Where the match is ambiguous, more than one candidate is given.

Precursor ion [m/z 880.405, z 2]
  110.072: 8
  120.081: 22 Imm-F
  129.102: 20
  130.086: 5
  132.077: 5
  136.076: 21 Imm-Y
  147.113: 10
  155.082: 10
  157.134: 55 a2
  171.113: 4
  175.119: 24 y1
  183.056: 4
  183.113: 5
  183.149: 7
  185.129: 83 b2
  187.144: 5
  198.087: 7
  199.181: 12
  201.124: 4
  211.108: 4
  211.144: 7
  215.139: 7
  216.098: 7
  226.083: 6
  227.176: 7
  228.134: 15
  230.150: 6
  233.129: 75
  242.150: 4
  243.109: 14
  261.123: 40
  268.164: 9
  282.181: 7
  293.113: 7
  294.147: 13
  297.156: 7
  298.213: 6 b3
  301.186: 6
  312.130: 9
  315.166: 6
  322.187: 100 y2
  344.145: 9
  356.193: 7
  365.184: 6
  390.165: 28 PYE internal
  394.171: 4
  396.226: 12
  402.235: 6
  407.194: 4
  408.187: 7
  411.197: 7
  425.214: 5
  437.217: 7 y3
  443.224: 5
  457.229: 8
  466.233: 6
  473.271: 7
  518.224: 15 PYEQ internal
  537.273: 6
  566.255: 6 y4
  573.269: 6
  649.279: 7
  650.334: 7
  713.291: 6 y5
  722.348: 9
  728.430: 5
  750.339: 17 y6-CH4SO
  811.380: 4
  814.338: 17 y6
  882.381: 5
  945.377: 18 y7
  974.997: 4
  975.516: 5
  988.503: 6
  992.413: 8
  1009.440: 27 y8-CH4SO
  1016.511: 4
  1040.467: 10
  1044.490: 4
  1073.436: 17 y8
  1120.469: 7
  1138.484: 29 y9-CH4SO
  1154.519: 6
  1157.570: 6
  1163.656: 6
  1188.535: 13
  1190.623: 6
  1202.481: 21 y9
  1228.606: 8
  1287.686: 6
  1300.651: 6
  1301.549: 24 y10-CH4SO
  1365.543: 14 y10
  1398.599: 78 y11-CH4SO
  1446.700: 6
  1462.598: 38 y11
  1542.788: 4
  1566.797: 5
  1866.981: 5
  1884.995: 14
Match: ALLPYEQMTM[+15.9949]EDFR
Reliability: 0.99
Alternatives: -
Modified residues: oxidation on M10
Molecular formula: C77H118N18O25S2
Theoretical neutral mass: 1758.7957 Da
Matched intensity: 51%
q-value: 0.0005
Order not fixed by the main ion series: A1-L2

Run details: Species listed for the study: Spodoptera frugiperda and Trichoplusia ni. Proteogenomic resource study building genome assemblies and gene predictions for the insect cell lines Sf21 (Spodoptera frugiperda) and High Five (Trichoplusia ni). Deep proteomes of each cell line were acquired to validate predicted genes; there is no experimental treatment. Conditions of this sample: strain: Sf21; material: cells; extract: tryptic peptides, high pH reversed-phase prefractionated; method: MaxQuant Andromeda peak list, HCD FTMS. Enzyme: trypsin. Note that fragments of known charge are reported as if singly charged.